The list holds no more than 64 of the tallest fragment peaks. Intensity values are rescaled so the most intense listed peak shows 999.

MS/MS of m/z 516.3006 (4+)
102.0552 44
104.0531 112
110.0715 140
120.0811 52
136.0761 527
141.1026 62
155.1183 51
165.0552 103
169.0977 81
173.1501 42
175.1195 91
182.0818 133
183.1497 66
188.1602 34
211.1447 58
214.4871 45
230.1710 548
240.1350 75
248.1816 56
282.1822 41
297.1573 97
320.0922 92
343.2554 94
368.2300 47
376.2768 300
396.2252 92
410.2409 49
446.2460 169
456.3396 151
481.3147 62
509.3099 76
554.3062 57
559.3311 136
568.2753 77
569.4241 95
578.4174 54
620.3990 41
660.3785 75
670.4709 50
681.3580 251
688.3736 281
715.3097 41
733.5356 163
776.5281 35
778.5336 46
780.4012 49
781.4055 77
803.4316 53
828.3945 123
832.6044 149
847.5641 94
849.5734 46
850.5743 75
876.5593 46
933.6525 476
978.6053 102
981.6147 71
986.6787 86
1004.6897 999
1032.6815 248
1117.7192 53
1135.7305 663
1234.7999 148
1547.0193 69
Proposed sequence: LPAAGVGDM[Oxidation]VMATVK[TMT6plex]K[TMT6plex]
ID confidence: almost certain
Modifications: oxidation on M9, a TMT 6/10/11-plex tag on K15 and a TMT 6/10/11-plex tag on K16 | Formula: C85[13C]8H162N20[15N]2O25S2 | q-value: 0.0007 | Protein: Large ribosomal subunit protein uL14 (RPL23, P62829) | Precursor neutral mass: 2061.173 Da | Order taken from the database: L1-P2, A4-G5, G7-D8
Fragment matches: 1004.6897 [y5], 1135.7305 [y6], 230.1710 [whole tag], 933.6525 [y4], 376.2768 [y1], 681.3580 [b8], 733.5356 [y2], 832.6044 [y3], 1234.7999 [y7], 828.3945 [b9], 104.0531 [M immonium], 297.1573 [int(PAAG)], 320.0922 [int(GDM[Oxidation])], 396.2252 [int(PAAGV)], 986.6787 [y5-H2O], 169.0977 [int(PA)], 509.3099 [b6], 240.1350 [int(PAA)], 183.1497 [a2], 141.1026 [int(PA-CO)], 481.3147 [a6], 211.1447 [b2], 1117.7192 [y6-H2O], 410.2409 [b5], 282.1822 [b3]

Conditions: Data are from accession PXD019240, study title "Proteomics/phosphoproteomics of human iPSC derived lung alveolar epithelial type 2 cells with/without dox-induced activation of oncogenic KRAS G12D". The specimen is from Homo sapiens. Experimental condition: strain: iPSC line with NKX2-1 GFP and SFTPC tdTomato reporters; material: iPSC-derived alveolar epithelial type 2 cells; genotype: doxycycline-inducible KRAS G12D in AAVS1; extract: whole proteome; tmt mix: doxycycline vs vehicle. Enzyme used for proteolysis: trypsin. Acquired on Q Exactive HF-X. The software merged each recognised isotope cluster into one peak at charge 1.